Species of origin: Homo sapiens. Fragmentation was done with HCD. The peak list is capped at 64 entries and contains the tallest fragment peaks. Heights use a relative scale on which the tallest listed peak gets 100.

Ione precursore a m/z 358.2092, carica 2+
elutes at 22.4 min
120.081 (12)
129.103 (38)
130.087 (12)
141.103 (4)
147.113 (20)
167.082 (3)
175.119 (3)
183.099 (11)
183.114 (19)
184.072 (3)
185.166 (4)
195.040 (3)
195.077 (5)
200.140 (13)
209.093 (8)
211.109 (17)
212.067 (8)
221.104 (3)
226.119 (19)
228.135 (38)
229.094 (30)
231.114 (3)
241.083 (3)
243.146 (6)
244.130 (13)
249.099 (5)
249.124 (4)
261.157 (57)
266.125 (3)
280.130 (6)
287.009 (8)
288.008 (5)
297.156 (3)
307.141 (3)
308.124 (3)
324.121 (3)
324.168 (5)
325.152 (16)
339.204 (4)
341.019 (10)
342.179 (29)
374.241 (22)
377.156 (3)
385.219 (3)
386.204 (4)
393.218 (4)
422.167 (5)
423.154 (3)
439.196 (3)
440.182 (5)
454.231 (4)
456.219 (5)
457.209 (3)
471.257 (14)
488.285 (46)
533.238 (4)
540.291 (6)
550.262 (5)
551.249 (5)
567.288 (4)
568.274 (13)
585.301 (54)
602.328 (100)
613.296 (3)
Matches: {"INNLNK": "50%", "LNNLNK": "50%"}
Observed mass: 714.404 Da
Interpreted peaks (top candidate):
y1-H2O	129.103
y1-NH3	130.087
y1	147.113
a2	200.140
b2-NH3	211.109
b2	228.135
int NN	229.094
y2-H2O	243.146
y2-NH3	244.130
y2	261.157
b3-H2O	324.168
b3-NH3	325.152
b3	342.179
y3	374.241
int NNLN	456.219
y4-NH3	471.257
y4	488.285
y5-NH3	585.301
y5	602.328